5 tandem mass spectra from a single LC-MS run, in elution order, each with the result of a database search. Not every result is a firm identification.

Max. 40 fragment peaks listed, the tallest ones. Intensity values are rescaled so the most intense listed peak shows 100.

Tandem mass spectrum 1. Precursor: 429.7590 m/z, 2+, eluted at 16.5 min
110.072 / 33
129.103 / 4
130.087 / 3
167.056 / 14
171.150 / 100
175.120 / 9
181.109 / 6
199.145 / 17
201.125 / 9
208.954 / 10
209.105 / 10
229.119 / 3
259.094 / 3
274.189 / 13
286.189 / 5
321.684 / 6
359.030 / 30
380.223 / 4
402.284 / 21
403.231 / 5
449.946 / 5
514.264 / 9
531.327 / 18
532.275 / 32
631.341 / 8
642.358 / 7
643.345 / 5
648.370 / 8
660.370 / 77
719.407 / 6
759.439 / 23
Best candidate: VVEEVRK [favoured, 80%]
Annotated peaks: 129.10: y1-H2O, 130.09: y1-NH3, 171.15: a2, 199.15: b2, 201.13: int VE-CO, 229.12: int VE, 259.09: int EE, 286.19: y2-NH3, 321.68: y5-H2O²⁺, 380.22: y6²⁺, 402.28: y3, 514.26: int EEVR, 531.33: y4, 642.36: y5-H2O, 643.35: y5-NH3, 660.37: y5, 759.44: y6

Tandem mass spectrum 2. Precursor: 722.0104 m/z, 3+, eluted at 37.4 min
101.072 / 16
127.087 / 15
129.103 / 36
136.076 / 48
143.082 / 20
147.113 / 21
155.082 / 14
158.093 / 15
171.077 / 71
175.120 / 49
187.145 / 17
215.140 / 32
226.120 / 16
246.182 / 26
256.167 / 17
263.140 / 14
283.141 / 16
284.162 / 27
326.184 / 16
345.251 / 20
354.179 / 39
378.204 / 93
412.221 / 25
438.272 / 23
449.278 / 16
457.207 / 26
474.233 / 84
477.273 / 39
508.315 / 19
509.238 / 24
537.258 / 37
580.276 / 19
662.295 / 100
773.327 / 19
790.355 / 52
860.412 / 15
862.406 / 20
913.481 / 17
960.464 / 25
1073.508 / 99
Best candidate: GPAGAP[+15.9949]GPP[+15.9949]GAAGTP[+15.9949]GLQGMP[+15.9949]GER [outside chance, 35%]
Annotated peaks: 101.07: Q immonium, 127.09: a2, 143.08: int AA, 155.08: b2, 158.09: y1-NH3, 171.08: int P[+15.9949]G, 175.12: y1, 226.12: b3, 283.14: b4, 284.16: int P[+15.9949]GL, 326.18: a5, 354.18: b5, 412.22: int P[+15.9949]GLQ, 457.21: y4-NH3, 474.23: y4, 509.24: int P[+15.9949]GPP[+15.9949]GA, 537.26: y10²⁺, 662.30: y6, 773.33: y7-NH3, 790.36: y7, 862.41: b11, 960.46: y9, 1073.51: y10

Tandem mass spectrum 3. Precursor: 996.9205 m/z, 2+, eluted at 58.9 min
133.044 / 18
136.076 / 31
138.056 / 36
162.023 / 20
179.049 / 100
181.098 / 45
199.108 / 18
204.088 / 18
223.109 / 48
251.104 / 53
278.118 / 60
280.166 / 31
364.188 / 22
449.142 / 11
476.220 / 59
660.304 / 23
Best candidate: SYLSMVGSC[+57.0215]C[+57.0215]TSPSPTVC[+57.0215] [probable, 90%]
Calculated monoisotopic mass: 1991.8097 Da; Cleavages seen: 6 of 17; Source protein: Vitamin D-binding protein (GC, F6T0P6); Location: 195-212
Annotated peaks: 133.04: C(cam) immonium, 136.08: Y immonium, 179.05: y1, 181.10: int PT-H2O, 199.11: int PT, 223.11: a2, 251.10: b2, 278.12: y2, 364.19: b3, 476.22: y4, 660.30: y6

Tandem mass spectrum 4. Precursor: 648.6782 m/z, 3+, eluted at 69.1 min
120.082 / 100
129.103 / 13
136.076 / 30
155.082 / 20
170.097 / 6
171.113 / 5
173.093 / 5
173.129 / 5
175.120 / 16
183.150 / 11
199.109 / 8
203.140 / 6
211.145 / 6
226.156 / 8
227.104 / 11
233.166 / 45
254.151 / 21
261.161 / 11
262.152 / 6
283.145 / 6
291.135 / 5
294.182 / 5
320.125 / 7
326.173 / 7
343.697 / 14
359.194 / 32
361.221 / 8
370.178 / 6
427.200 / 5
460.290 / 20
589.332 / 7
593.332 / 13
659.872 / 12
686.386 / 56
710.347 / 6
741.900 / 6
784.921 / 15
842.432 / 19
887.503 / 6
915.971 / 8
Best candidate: unknown

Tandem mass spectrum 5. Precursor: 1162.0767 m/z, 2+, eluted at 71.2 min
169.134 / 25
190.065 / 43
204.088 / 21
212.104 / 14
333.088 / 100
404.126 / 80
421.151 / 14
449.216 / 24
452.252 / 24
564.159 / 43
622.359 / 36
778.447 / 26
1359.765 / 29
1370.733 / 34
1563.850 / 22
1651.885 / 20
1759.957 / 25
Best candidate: [+57.0215]-C[+57.0215]DAC[+57.0215]PVGFSGPVLQGVGISFAK [uncertain, 40%]
Annotated peaks: 190.07: a1, 333.09: b2, 404.13: b3, 452.25: y4, 564.16: b4, 622.36: y6, 778.45: y8, 1359.77: y14, 1563.85: y16, 1759.96: y18

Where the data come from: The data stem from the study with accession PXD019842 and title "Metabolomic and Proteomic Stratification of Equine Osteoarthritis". Organism: Equus caballus. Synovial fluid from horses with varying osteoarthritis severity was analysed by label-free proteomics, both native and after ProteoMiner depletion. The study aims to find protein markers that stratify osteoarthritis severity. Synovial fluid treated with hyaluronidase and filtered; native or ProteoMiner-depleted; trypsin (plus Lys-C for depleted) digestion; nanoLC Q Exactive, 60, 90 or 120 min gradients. Conditions of this sample: material: synovial fluid; extract: ProteoMiner depleted. Digested with trypsin. Instrument | Q Exactive.